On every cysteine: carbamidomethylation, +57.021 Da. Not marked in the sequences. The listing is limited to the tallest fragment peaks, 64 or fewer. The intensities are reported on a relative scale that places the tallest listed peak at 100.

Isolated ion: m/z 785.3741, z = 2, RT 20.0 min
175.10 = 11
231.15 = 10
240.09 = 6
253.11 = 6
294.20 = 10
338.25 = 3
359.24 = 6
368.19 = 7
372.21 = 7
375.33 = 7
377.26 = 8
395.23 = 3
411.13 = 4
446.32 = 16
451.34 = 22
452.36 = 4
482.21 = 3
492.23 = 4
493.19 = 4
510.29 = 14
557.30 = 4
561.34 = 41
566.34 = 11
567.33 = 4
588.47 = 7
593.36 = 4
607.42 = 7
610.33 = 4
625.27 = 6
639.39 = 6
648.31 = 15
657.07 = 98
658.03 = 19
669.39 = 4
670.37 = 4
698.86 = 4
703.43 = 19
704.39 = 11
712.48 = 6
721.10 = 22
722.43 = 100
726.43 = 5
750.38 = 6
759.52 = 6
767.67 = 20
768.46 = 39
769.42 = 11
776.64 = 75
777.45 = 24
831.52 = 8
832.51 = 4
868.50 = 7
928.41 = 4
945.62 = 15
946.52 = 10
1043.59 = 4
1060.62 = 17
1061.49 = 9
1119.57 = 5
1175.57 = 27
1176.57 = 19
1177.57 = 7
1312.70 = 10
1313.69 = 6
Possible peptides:
  EKHDDNKHDLYR (99%)
Molecular formula: C66H100N22O23
Monoisotopic mass: 1568.7332 Da
Mass error: +0.3 ppm
Intensity explained: 64%
Backbone bonds with an ion: 11 of 11
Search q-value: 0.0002
Neutral mass: 1568.734 Da
Order not fixed by the main ion series: none
Ion assignments: {"175.10": "y1+", "240.09": "b2-H2O+", "338.25": "y2+", "377.26": "b3-H2O+", "395.23": "b3+", "451.34": "y3+", "452.36": "y3+ 13C", "482.21": "a4+", "492.23": "b4-H2O+", "510.29": "b4+", "566.34": "y4+", "567.33": "y4+ 13C", "588.47": "y9++", "607.42": "b5-H2O+", "625.27": "b5+", "657.07": "y10++", "703.43": "y5+", "704.39": "y5+ 13C", "721.10": "y11++", "722.43": "b6-NH3+", "776.64": "prec-H2O++", "831.52": "y6+", "832.51": "y6+ 13C", "945.62": "y7+", "946.52": "y7+ 13C", "1043.59": "y8-NH3+", "1060.62": "y8+", "1061.49": "y8+ 13C", "1119.57": "b9+", "1175.57": "y9+", "1176.57": "y9+ 13C", "1312.70": "y10+", "1313.69": "y10+ 13C"}

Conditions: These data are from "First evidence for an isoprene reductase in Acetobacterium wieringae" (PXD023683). Sample details: organism: enrichment culture (Acetobacterium wieringae and Comamonas sp.); material: cells; medium: H2/bicarbonate minimal medium; treatment: isoprene; time: 10 days. Cleaved with trypsin. The fragmentation method was HCD, and the measurements were made on Orbitrap Fusion Lumos. MS2 resolution: low (0.5 m/z tolerance).